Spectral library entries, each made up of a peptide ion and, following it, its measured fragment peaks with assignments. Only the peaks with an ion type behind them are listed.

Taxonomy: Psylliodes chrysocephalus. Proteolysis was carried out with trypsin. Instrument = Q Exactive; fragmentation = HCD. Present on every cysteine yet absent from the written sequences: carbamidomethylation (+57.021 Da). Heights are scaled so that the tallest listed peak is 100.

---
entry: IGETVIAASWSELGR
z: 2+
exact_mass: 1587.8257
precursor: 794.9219
mzs: [143.118, 159.091, 171.113, 173.128, 175.119, 183.113, 185.165, 187.070, 201.123, 213.086, 213.159, 217.080, 231.096, 232.141, 270.108, 272.160, 288.118, 296.197, 300.154, 314.207, 383.193, 387.188, 401.203, 472.278, 482.260, 500.272, 561.305, 613.357, 747.380, 834.411, 905.447, 976.484, 1089.569, 1188.641, 1289.687]
intensities: [9, 9, 19, 17, 13, 11, 8, 6, 33, 5, 10, 7, 6, 8, 14, 4, 18, 7, 19, 19, 21, 19, 16, 12, 27, 21, 11, 5, 15, 39, 61, 100, 96, 19, 11]
annotation: ["a2", "Imm-W", "b2", "int(TV-CO)", "y1", "int(TV-H2O)", "int(VI-CO)", "int(GE)", "int(TV)", "int(ET-H2O)", "int(VI)", "int(SE)", "int(ET)", "y2", "int(GET-H2O)", "a3", "int(GET)", "int(TVI-H2O)", "b3", "int(TVI)", "b4-H2O", "int(GETV)", "b4", "a5", "b5-H2O", "b5", "y5", "b6", "y6", "y7", "y8", "y9", "y10", "y11", "y12"]
Estimated confidence: 99%